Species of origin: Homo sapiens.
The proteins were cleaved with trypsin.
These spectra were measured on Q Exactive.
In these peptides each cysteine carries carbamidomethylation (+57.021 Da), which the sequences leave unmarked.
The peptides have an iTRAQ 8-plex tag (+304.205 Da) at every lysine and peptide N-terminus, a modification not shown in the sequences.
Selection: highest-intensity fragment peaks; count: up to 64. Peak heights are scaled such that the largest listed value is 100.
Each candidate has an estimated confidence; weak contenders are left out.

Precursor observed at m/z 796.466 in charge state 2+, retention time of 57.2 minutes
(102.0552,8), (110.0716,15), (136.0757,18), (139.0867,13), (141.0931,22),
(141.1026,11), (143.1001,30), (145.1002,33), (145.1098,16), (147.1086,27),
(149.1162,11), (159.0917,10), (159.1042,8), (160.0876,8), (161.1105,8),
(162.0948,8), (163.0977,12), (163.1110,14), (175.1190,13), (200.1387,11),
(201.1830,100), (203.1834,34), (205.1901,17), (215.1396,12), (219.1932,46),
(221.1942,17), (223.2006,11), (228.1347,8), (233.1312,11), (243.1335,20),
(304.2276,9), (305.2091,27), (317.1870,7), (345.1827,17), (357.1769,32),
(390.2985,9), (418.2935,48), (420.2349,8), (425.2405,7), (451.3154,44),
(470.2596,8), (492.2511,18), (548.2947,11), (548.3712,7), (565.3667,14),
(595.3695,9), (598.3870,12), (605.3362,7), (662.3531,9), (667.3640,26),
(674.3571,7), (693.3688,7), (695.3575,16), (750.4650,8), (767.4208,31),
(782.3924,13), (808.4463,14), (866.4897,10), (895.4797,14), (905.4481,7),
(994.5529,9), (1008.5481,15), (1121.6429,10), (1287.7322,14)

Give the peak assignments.
y1 +K = 451.3154 | y2 +F = 598.3870 | b1 +L = 418.2935 | b2 +F = 565.3667 | b4 +SD = 767.4208 | b5 +V = 866.4897 | b6 +Q = 994.5529 | a1 = 390.2985 | cleaved tag = 305.2091

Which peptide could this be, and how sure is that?
LFSDVQFK 99%